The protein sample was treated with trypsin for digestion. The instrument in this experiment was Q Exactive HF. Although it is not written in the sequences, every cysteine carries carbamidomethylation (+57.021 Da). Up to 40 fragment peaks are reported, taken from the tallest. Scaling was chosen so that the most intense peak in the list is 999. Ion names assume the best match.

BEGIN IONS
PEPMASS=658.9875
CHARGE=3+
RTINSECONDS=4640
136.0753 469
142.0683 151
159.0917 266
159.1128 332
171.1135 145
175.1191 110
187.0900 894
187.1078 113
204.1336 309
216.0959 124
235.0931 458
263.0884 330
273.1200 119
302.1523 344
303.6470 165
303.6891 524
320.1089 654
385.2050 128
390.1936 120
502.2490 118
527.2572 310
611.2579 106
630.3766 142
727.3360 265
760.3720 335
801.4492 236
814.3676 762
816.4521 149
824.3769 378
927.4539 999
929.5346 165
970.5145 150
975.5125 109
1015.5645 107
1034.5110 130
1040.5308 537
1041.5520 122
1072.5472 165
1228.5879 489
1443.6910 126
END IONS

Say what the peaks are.
204.1336 → y2
390.1936 → y4
527.2572 → y5
727.3360 → y7
814.3676 → y8
927.4539 → y9
1040.5308 → y10
1228.5879 → y12
1443.6910 → y14
263.0884 → b2
320.1089 → b3
187.1078 → y2-NH3
187.0900 → y4-NH3^2+
235.0931 → a2
171.1135 → internal-GL
216.0959 → internal-SQ
273.1200 → internal-SQG
302.1523 → internal-MGL

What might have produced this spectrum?
MMGLVSQGMILSAEHADGK (0.99)

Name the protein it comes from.
Methionine--tRNA ligase (metG, A0AAX1K2M5), residues 634 to 652.